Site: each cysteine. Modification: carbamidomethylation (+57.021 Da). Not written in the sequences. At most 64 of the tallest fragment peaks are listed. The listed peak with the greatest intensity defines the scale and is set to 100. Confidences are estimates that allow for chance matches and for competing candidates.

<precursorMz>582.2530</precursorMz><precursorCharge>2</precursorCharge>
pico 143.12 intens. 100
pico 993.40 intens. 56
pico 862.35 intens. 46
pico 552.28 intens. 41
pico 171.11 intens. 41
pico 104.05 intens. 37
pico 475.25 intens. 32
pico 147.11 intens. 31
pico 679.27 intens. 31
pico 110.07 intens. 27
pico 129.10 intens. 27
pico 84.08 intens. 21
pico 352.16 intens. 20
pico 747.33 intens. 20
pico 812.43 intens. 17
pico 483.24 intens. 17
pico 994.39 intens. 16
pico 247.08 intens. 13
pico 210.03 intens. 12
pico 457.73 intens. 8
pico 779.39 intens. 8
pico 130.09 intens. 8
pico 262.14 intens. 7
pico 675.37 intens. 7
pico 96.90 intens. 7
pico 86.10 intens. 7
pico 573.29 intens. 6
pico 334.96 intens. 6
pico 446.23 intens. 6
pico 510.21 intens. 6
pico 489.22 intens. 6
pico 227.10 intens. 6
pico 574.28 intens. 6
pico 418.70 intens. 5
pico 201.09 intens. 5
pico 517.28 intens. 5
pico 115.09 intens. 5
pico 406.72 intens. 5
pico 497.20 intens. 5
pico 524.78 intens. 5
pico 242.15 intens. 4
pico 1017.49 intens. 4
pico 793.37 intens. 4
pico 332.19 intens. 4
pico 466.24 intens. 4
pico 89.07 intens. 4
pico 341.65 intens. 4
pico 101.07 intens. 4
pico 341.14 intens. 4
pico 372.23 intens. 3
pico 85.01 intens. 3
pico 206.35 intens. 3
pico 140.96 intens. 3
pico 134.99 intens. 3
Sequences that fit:
1. AVMDDDANNAK [near certain, 99%]
Mods: none | Calculated mass: 1162.4925 Da | Error: -0.9 ppm | Protein match: CD81 antigen (Cd81, P35762) | Location: 134-144 | Cleavage: one end was not made by the enzyme
Interpreted peaks: a2 (143.12), y9 (993.40), y8 (862.35), b2 (171.11), imm. M (104.05), y1 (147.11), y1-H2O (129.10), imm. K-NH3 (84.08), y7 (747.33), internal MD (247.08), y1-NH3 (130.09), y4 (446.23), y5 (517.28), y9^2 (497.20), y3 (332.19)

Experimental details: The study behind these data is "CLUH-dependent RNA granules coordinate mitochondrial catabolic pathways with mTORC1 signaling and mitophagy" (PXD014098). organism=Mus musculus. Experimental condition: material: primary hepatocytes; genotype: liver-specific Cluh knockout. enzyme=trypsin. Precursors were fragmented using HCD; instrument: Q Exactive.